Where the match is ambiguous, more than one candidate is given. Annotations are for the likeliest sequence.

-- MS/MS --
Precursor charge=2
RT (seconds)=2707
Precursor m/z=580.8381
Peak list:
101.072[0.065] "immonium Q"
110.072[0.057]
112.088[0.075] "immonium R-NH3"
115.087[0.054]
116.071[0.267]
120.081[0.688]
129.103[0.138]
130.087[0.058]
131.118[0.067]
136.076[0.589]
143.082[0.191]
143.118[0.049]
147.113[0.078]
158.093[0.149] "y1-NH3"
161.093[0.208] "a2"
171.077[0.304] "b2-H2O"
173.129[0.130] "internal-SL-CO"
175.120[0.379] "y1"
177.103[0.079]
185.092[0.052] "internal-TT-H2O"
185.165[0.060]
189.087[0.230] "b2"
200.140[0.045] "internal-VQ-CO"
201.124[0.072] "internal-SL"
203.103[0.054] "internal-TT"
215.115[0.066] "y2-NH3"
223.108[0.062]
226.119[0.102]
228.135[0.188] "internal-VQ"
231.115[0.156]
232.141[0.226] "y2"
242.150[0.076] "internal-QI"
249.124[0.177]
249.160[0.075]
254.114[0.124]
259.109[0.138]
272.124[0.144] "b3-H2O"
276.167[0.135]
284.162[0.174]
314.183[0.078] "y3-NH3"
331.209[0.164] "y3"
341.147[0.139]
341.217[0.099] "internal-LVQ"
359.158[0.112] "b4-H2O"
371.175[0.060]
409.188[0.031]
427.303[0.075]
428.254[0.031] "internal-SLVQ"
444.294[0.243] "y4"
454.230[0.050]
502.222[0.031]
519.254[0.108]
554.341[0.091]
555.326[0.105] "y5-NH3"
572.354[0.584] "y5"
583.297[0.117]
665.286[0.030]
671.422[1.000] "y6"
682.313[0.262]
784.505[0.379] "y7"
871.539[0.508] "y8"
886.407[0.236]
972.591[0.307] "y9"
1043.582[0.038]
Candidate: STTSLVQIVGR [99%]
Calculated monoisotopic mass: 1159.6561 Da; Bond coverage: 9 of 10; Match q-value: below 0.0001; Protein: UvrABC system protein B (uvrB, A0AA87NSV6); Protein positions: 528-538; Precursor neutral mass: 1159.662 Da

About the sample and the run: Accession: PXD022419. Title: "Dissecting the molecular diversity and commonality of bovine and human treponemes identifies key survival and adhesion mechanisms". Recorded for this sample: material: cell pellet. Digestion: trypsin. The measurements were made on Q Exactive.